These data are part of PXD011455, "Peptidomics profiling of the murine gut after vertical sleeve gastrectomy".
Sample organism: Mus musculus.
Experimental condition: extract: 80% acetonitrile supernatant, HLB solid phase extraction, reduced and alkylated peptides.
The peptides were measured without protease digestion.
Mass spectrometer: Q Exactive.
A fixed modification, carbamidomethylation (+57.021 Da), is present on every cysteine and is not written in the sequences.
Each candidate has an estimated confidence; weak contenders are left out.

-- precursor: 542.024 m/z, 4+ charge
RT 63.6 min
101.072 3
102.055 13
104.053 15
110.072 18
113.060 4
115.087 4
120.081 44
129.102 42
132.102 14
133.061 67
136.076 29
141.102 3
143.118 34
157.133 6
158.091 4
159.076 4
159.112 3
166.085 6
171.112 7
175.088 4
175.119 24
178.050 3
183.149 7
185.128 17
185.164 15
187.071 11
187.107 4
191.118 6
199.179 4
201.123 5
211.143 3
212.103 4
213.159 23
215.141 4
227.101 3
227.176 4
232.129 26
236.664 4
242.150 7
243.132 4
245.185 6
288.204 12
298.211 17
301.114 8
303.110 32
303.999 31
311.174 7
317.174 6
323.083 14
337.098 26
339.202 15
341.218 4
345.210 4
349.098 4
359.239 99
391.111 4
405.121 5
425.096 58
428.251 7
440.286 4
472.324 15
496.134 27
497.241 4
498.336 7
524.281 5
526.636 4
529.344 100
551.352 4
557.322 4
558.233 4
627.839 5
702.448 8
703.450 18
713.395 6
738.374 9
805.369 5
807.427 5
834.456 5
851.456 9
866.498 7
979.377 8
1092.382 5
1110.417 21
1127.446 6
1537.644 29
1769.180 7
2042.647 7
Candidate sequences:
- ESHGFEEYMKELGVGLALR [firm]
Chemical formula: C96H149N25O30S | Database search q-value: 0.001 | Taxon: Mus musculus
Peaks accounted for: y5 529.34 | y3 359.24 | imm F 120.08 | imm Y 136.08 | b13 1537.64 | y1 175.12 | b9 1110.42 | imm H 110.07 | int. LAL 298.21 | y4 472.32 | imm M 104.05 | a1 102.06 | y2 288.20 | b8 979.38 | int. KELG 428.25 | int. GLA 242.15 | y4++ 236.66 | b5 558.23 | int. VGLA 341.22 | y1-NH3 158.09